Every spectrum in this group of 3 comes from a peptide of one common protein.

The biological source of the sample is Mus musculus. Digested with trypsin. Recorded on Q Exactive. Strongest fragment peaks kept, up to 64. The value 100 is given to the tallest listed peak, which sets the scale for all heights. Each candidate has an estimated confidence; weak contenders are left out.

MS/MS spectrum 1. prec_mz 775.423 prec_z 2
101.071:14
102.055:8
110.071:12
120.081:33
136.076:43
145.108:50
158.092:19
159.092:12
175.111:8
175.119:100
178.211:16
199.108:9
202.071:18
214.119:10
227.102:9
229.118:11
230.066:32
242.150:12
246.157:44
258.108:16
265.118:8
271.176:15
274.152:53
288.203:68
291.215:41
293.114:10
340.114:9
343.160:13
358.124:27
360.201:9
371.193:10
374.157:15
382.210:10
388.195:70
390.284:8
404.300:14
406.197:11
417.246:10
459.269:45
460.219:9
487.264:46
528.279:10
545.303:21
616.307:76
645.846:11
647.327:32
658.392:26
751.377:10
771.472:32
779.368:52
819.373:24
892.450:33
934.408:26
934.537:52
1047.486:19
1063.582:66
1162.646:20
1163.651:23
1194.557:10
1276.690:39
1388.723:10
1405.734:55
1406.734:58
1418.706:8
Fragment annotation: 175.119 y1 +R, 288.203 y2 +L, 417.246 y3 +E, 545.303 y4 +Q, 658.392 y5 +I, 771.472 y6 +L, 934.537 y7 +Y, 1063.582 y8 +E, 1162.646 y9 +V, 1276.690 y10 +N, 274.152 b1 +(+144.10)-E, 388.195 b2 +N, 487.264 b3 +V, 616.307 b4 +E, 779.368 b5 +Y, 892.450 b6 +L, 158.092 y1-NH3, 271.176 y2-NH3, 528.279 y4-NH3, 246.157 a1, 360.201 a2, 459.269 a3, 751.377 a5, 214.119 int NV, 229.118 int VE, 242.150 int IQ, 258.108 int QE, 265.118 int EY-CO, 293.114 int EY, 343.160 int NVE, 371.193 int IQE, 406.197 int EYL, 101.071 immonium Q, 102.055 immonium E, 136.076 immonium Y, 145.108 whole tag, 1163.651 y9 isotope
Likeliest peptide: (+144.10)-ENVEYLIQELR
Est. probability: 99%

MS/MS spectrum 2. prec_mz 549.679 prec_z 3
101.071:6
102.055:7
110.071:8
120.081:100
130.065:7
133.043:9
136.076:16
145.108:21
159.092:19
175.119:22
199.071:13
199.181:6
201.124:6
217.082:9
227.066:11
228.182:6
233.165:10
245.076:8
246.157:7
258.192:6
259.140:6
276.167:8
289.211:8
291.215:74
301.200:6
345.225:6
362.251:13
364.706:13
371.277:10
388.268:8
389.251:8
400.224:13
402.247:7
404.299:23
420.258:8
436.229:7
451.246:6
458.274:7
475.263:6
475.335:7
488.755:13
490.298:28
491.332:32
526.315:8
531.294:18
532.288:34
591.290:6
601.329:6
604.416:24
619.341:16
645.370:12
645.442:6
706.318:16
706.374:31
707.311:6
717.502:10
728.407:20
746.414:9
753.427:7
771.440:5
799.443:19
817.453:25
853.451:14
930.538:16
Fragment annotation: 291.215 y1 +K(+144.10), 404.299 y2 +L, 491.332 y3 +S, 604.416 y4 +L, 717.502 y5 +L, 246.157 b1 +(+144.10)-T, 475.263 b3 +TQ, 532.288 b4 +G, 645.370 b5 +L, 746.414 b6 +T, 817.453 b7 +A, 930.538 b8 +L, 728.407 b6-H2O, 799.443 b7-H2O, 101.071 immonium Q, 145.108 whole tag
Likeliest peptide: (+144.10)-TTQGLTALLLSLK(+144.10)
Est. probability: 99%

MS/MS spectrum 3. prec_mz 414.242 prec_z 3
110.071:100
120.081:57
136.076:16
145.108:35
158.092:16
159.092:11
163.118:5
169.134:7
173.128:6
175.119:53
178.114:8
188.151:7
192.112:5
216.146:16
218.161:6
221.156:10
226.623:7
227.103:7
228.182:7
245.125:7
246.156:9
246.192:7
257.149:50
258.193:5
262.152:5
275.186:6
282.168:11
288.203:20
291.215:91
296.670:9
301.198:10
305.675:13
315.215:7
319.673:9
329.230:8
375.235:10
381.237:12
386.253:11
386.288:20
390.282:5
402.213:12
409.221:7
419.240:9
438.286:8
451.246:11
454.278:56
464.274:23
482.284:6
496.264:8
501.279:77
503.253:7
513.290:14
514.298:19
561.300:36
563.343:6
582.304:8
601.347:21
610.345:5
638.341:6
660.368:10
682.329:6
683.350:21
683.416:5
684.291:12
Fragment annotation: 175.119 y1 +R, 262.152 y2 +S, 375.235 y3 +L, 561.300 y5 +GE, 660.368 y6 +V, 282.168 b1 +(+144.10)-H, 381.237 b2 +V, 482.284 b3 +T, 158.092 y1-NH3, 245.125 y2-NH3, 464.274 b3-H2O, 563.343 b4-H2O, 110.071 immonium H, 145.108 whole tag
Likeliest peptide: (+144.10)-HVTVVGELSR
Est. probability: 99%

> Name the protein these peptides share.
Vacuolar protein sorting-associated protein 45 (Vps45, P97390).

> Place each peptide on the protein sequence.
ENVEYLIQELR (77-87), TTQGLTALLLSLK (158-170), HVTVVGELSR (331-340).

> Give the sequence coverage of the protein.
34 of the 570 residues, or 6%.